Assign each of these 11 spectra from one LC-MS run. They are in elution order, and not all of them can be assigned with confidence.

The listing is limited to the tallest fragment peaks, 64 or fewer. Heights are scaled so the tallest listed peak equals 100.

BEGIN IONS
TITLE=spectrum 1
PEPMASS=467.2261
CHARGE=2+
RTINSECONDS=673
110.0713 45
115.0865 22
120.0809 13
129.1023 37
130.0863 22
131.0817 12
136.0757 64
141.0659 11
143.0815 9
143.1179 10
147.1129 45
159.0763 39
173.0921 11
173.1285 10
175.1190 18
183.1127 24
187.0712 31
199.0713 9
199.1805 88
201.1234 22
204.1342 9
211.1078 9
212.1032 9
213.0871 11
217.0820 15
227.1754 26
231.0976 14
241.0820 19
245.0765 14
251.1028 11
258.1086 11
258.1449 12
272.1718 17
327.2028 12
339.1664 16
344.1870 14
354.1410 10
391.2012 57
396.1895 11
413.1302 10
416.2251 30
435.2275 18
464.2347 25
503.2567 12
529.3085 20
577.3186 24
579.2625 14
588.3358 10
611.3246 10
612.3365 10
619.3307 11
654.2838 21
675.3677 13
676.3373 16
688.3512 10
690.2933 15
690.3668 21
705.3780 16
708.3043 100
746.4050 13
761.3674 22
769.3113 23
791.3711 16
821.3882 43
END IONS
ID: AADM[+15.9949]LSGPR - probable
Mods: oxidation on M4; Calculated mass: 932.4386 Da; Protein: Delta-1-pyrroline-5-carboxylate dehydrogenase, mitochondrial (ALDH4A1, P30038)
Fragment annotation: {"175.1190": "y1", "272.1718": "y2", "416.2251": "y4", "529.3085": "y5", "791.3711": "y7", "396.1895": "y7²⁺", "143.0815": "b2", "258.1086": "b3", "115.0865": "a2", "435.2275": "precursor-CH4SO²⁺"}

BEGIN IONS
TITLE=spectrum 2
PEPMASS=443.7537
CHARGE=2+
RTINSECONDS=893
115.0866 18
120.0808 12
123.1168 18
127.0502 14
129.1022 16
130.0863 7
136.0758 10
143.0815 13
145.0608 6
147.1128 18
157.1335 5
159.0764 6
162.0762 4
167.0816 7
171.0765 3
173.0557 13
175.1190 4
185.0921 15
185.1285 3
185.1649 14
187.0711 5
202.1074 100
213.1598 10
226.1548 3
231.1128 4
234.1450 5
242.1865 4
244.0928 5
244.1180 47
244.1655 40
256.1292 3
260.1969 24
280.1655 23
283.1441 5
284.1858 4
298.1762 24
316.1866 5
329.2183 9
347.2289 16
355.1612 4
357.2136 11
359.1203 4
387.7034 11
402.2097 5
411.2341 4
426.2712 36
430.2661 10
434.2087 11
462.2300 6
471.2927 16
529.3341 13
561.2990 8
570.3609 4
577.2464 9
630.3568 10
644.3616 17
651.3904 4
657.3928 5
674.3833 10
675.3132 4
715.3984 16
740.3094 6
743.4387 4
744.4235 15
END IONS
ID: AASSVPNLK - secure
Mods: none; Calculated mass: 885.4920 Da; Protein: Microtubule-associated protein 1S (MAP1S, Q66K74)
Fragment annotation: {"147.1128": "y1", "260.1969": "y2", "471.2927": "y4", "570.3609": "y5", "657.3928": "y6", "744.4235": "y7", "143.0815": "b2", "129.1022": "y1-H2O", "130.0863": "y1-NH3", "242.1865": "y2-H2O", "357.2136": "y3-NH3", "115.0866": "a2"}
Likely co-fragmented peptide: GDADVSVPK (2+, m/z 444.23): b2 173.0557, b3 244.0928, y2 244.1655, b4 359.1203, y4 430.2661, y5 529.3341, y6 644.3616, y7 715.3984

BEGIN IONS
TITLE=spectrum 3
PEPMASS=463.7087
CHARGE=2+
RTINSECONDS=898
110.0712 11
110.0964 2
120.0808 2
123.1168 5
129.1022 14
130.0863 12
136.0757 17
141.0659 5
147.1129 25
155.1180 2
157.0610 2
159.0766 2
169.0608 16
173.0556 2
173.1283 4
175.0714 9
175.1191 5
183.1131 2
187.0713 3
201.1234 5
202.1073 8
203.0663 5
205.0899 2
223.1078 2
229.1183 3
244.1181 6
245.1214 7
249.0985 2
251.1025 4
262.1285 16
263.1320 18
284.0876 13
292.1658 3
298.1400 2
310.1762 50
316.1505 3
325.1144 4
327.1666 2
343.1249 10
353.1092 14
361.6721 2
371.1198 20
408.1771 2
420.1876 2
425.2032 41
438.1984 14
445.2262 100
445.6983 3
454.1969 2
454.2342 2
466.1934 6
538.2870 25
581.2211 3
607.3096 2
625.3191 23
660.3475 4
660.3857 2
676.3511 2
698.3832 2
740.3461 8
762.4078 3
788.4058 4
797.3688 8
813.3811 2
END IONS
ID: EGDSLDYK - secure
Mods: none; Calculated mass: 925.4029 Da; Protein: Integrin alpha-X (ITGAX, P20702)
Fragment annotation: {"147.1129": "y1", "310.1762": "y2", "425.2032": "y3", "538.2870": "y4", "625.3191": "y5", "740.3461": "y6", "797.3688": "y7", "187.0713": "b2", "129.1022": "y1-H2O", "130.0863": "y1-NH3", "292.1658": "y2-H2O", "408.1771": "y3-NH3", "607.3096": "y5-H2O", "361.6721": "y6-H2O²⁺", "169.0608": "b2-H2O", "284.0876": "b3-H2O", "371.1198": "b4-H2O", "159.0766": "a2", "173.0556": "int GD", "173.1283": "int SL-CO", "175.0714": "int DS-CO", "183.1131": "int SL-H2O", "201.1234": "int SL", "203.0663": "int DS", "229.1183": "int LD", "298.1400": "int DSL-H2O", "316.1505": "int DSL", "136.0757": "immonium Y"}

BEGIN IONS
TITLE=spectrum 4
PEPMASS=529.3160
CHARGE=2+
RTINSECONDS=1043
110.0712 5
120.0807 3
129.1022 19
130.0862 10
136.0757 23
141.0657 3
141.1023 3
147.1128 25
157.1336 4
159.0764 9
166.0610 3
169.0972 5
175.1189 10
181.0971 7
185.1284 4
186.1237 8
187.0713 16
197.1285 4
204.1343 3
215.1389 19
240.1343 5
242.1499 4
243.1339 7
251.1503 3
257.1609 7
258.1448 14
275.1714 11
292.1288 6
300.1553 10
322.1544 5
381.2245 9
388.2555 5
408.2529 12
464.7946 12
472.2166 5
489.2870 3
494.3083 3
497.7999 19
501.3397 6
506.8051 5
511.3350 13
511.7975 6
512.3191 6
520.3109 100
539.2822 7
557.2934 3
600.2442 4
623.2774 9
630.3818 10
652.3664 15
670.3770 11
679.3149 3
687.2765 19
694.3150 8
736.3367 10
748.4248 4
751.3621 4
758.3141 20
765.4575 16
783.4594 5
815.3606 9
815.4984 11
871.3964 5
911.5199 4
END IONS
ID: LEVTNILQK - secure
Mods: none; Calculated mass: 1056.6179 Da; Protein: X-linked retinitis pigmentosa GTPase regulator-interacting protein 1 (RPGRIP1, Q96KN7)
Fragment annotation: {"147.1128": "y1", "275.1714": "y2", "388.2555": "y3", "501.3397": "y4", "815.4984": "y7", "408.2529": "y7²⁺", "243.1339": "b2", "557.2934": "b5", "670.3770": "b6", "783.4594": "b7", "911.5199": "b8", "129.1022": "y1-H2O", "130.0862": "y1-NH3", "257.1609": "y2-H2O", "258.1448": "y2-NH3", "539.2822": "b5-H2O", "652.3664": "b6-H2O", "765.4575": "b7-H2O", "215.1389": "a2", "520.3109": "precursor-H2O²⁺", "242.1499": "int LQ"}
Likely co-fragmented peptide: GELASYDM[+15.9949]R (2+, m/z 529.23): y1 175.1189, b2 187.0713, b3 300.1553, y2 322.1544, y4 600.2442, y5 687.2765, y6 758.3141, y7 871.3964

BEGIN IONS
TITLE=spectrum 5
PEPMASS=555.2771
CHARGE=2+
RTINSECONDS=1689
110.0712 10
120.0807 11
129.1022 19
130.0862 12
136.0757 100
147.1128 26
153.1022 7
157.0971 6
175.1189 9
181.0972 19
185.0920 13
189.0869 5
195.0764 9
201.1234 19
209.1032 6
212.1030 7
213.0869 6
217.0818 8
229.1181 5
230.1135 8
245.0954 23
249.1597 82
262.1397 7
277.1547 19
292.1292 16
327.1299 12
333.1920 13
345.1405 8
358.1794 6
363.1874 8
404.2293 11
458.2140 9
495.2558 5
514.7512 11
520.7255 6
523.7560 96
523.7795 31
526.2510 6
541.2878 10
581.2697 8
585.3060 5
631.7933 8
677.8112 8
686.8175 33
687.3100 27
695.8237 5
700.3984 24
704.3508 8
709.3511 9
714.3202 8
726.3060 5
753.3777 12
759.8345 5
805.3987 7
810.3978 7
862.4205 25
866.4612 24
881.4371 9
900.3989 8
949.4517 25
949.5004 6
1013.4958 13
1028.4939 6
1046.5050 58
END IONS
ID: EVATDVFNSK - probable
Mods: none; Calculated mass: 1108.5401 Da; Protein: Tumor necrosis factor alpha-induced protein 8 (TNFAIP8, O95379)
Fragment annotation: {"147.1128": "y1", "495.2558": "y4", "709.3511": "y6", "810.3978": "y7", "881.4371": "y8", "229.1181": "b2", "129.1022": "y1-H2O", "130.0862": "y1-NH3", "201.1234": "a2", "120.0807": "immonium F"}

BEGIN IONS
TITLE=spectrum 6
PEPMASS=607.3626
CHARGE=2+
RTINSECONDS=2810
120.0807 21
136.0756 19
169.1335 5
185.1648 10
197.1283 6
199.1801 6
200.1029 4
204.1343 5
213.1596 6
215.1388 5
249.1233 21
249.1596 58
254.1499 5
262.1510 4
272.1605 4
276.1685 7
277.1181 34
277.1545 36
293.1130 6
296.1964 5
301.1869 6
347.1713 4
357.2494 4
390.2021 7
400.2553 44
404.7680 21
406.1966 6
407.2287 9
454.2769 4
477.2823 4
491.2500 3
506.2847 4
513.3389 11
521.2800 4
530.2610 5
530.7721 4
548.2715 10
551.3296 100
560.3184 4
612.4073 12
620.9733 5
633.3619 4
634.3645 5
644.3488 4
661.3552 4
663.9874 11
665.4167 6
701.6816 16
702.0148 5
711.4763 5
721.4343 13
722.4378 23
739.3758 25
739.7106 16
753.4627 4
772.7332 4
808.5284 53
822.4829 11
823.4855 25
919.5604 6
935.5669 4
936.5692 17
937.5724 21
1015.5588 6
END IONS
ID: LYEPVVIPVGK - secure
Mods: none; Calculated mass: 1212.7118 Da; Protein: Neutrophil cytosol factor 2 (NCF2, P19878)
Fragment annotation: {"204.1343": "y2", "400.2553": "y4", "513.3389": "y5", "612.4073": "y6", "711.4763": "y7", "808.5284": "y8", "404.7680": "y8²⁺", "937.5724": "y9", "277.1545": "b2", "406.1966": "b3", "919.5604": "y9-H2O", "249.1596": "a2", "254.1499": "int PVG", "296.1964": "int PVV", "136.0756": "immonium Y"}

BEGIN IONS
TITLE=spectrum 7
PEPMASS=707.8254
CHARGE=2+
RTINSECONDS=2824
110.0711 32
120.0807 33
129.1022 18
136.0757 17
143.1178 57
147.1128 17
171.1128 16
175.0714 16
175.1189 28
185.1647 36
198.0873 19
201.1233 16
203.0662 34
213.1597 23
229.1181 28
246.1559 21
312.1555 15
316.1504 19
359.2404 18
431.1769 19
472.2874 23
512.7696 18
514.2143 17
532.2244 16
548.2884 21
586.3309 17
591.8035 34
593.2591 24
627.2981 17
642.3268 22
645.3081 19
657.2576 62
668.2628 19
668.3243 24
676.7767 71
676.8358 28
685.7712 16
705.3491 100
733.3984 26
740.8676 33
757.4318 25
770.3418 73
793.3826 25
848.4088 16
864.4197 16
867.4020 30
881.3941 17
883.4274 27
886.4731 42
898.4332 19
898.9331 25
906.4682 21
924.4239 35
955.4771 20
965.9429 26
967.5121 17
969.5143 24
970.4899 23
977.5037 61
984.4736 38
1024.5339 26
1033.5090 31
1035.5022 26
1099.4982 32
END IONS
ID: SDLDTLLSM[+15.9949]EM[+15.9949]K - secure
Mods: oxidation on M9 and oxidation on M11; Calculated mass: 1413.6367 Da; Protein: Engulfment and cell motility protein 2 (ELMO2, Q96JJ3)
Fragment annotation: {"147.1128": "y1", "657.2576": "y5", "770.3418": "y6", "883.4274": "y7", "984.4736": "y8", "1099.4982": "y9", "203.0662": "b2", "316.1504": "b3", "431.1769": "b4", "532.2244": "b5", "645.3081": "b6", "129.1022": "y1-H2O", "593.2591": "y5-CH4SO", "1035.5022": "y9-CH4SO", "514.2143": "b5-H2O", "627.2981": "b6-H2O", "175.0714": "a2"}

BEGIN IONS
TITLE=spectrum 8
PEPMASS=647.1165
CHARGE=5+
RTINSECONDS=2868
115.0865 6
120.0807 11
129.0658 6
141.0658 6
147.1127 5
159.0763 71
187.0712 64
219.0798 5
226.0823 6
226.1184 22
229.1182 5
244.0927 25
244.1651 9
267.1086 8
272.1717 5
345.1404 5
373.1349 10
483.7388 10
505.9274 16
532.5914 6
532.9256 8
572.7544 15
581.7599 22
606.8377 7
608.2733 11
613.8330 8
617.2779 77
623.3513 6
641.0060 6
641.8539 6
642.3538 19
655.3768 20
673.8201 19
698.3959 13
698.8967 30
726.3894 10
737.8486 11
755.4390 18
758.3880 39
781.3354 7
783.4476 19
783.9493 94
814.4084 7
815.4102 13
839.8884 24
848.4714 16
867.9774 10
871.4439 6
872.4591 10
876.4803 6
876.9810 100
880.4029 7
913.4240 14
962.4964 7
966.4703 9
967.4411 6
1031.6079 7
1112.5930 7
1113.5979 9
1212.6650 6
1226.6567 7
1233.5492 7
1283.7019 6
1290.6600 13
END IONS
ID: EHSSLGHADLDALQQNPQPLIFHM[+15.9949]EM[+15.9949]LK - probable
Mods: oxidation on M24 and oxidation on M26; Calculated mass: 3230.5489 Da; Protein: AH receptor-interacting protein (AIP, O00170)
Fragment annotation: {"147.1127": "y1", "967.4411": "y7", "1290.6600": "y10", "758.3880": "y12²⁺", "505.9274": "y12³⁺", "815.4102": "y13²⁺", "267.1086": "b2", "581.7599": "b11²⁺", "1233.5492": "b12", "617.2779": "b12²⁺", "673.8201": "b13²⁺", "737.8486": "b14²⁺", "1226.6567": "y10-CH4SO", "726.3894": "y12-CH4SO²⁺", "572.7544": "b11-H2O²⁺", "608.2733": "b12-H2O²⁺", "120.0807": "immonium F"}
Likely co-fragmented peptide: DAGEGLLAVQITDPEGKPK (3+, m/z 646.68): b2 187.0712, b3 244.0927, y2 244.1651, b4 373.1349, y6 655.3768, y10 1112.5930

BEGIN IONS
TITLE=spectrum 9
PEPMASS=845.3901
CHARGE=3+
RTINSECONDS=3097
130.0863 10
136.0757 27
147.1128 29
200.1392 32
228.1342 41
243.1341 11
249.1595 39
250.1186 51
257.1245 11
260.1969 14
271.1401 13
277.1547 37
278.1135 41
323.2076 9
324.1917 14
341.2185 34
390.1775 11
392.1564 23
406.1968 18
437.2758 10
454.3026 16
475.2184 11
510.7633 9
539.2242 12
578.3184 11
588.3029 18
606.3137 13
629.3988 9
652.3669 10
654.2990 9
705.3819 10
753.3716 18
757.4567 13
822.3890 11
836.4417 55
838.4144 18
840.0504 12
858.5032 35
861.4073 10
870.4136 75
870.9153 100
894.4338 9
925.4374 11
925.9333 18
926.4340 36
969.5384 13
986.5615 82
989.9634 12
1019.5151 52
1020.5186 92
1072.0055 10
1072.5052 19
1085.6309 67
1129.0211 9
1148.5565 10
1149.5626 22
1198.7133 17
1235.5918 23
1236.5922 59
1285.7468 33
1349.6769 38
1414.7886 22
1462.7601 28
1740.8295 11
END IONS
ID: NYNFQQPGFTSGTGHFTAM[+15.9949]VWK - uncertain
Fragment annotation: {"147.1128": "y1", "870.4136": "y16²⁺", "1072.0055": "y19²⁺", "1129.0211": "y20²⁺", "278.1135": "b2", "392.1564": "b3", "539.2242": "b4", "130.0863": "y1-NH3", "838.4144": "y16-CH4SO²⁺", "861.4073": "y16-H2O²⁺", "925.4374": "y17-H2O²⁺", "925.9333": "y17-NH3²⁺", "989.9634": "y18-NH3²⁺", "250.1186": "a2", "390.1775": "int NFQ", "136.0757": "immonium Y", "870.9153": "y16²⁺ iso1", "926.4340": "y17-NH3²⁺ iso1", "1072.5052": "y19²⁺ iso1"}
Likely co-fragmented peptide: YLESLVQTQQQLIK (2+, m/z 845.97): y2 260.1969, b2 277.1547, b3 406.1968, b5 606.3137, y5 629.3988, b6 705.3819, y6 757.4567, y7 858.5032, y8 986.5615, y9 1085.6309, y10 1198.7133, y11 1285.7468, y12 1414.7886

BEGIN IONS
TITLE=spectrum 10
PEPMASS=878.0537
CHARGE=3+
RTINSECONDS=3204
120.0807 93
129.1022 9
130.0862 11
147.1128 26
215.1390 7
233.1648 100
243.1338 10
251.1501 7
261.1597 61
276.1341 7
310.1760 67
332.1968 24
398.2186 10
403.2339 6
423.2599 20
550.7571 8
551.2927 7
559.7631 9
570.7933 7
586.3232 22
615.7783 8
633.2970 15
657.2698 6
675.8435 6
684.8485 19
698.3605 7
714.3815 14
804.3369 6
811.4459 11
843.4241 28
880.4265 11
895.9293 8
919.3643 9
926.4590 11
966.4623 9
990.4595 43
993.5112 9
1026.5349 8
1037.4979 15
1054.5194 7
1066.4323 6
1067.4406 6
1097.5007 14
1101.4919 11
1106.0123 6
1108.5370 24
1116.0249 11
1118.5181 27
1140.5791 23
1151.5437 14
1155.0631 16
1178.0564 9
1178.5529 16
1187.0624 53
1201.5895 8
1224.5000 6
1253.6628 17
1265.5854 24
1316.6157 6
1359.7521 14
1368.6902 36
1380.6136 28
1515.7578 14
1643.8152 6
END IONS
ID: LEFAQDAHGQPDVSAFDFTSM[+15.9949]M[+15.9949]R - probable
Mods: oxidation on M21 and oxidation on M22; Calculated mass: 2631.1370 Da; Protein: [F-actin]-monooxygenase MICAL1 (MICAL1, Q8TDZ2)
Fragment annotation: {"657.2698": "y5", "804.3369": "y6", "919.3643": "y7", "1066.4323": "y8", "1224.5000": "y10", "243.1338": "b2", "1097.5007": "b10", "215.1390": "a2", "120.0807": "immonium F", "1067.4406": "y8 iso1"}

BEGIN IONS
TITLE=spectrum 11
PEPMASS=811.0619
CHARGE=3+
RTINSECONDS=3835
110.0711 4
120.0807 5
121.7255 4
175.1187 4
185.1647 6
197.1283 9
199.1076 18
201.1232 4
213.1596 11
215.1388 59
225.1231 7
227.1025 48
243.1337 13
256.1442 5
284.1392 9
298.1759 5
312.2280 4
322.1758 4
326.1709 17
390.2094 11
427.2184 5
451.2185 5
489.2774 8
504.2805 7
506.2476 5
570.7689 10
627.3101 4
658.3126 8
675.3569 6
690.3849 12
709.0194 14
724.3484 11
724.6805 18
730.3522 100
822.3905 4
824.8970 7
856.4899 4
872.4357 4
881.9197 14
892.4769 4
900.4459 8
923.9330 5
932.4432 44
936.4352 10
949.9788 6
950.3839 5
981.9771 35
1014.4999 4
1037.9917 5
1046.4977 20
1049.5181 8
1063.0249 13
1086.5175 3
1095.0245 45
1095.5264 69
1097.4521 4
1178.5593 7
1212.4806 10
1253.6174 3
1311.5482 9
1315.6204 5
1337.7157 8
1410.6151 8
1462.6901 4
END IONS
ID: ELPEVTNSVFHEINM[+15.9949]WVSQR - secure
Mods: oxidation on M15; Calculated mass: 2430.1638 Da; Protein: Monoglyceride lipase (MGLL, Q99685)
Fragment annotation: {"175.1187": "y1", "390.2094": "y3", "489.2774": "y4", "675.3569": "y5", "822.3905": "y6", "936.4352": "y7", "1049.5181": "y8", "1178.5593": "y9", "1315.6204": "y10", "658.3126": "y10²⁺", "1462.6901": "y11", "824.8970": "y13²⁺", "881.9197": "y14²⁺", "932.4432": "y15²⁺", "981.9771": "y16²⁺", "1046.4977": "y17²⁺", "1095.0245": "y18²⁺", "730.3522": "y18³⁺", "243.1337": "b2", "1253.6174": "b11", "627.3101": "b11²⁺", "872.4357": "y7-CH4SO", "900.4459": "y15-CH4SO²⁺", "923.9330": "y15-NH3²⁺", "949.9788": "y16-CH4SO²⁺", "1014.4999": "y17-CH4SO²⁺", "1037.9917": "y17-NH3²⁺", "1063.0249": "y18-CH4SO²⁺", "1086.5175": "y18-NH3²⁺", "225.1231": "b2-H2O", "322.1758": "b3-H2O", "451.2185": "b4-H2O", "215.1388": "a2", "199.1076": "int PE-CO", "201.1232": "int VT", "227.1025": "int PE", "326.1709": "int PEV", "427.2184": "int PEVT", "110.0711": "immonium H", "120.0807": "immonium F", "1095.5264": "y18²⁺ iso1"}

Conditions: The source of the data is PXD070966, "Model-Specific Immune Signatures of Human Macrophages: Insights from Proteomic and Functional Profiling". Organism(s): Homo sapiens. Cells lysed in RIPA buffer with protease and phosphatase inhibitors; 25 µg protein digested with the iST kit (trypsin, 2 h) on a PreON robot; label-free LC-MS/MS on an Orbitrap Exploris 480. The sample: material: PBMC-derived macrophages; treatment: IFN-gamma; dose: 10 ng/mL; time: 48 h; medium: RPMI-1640 with 5% human serum and M-CSF. The digest was prepared with trypsin. MS2 spectra: HCD, acquired on Orbitrap Exploris 480.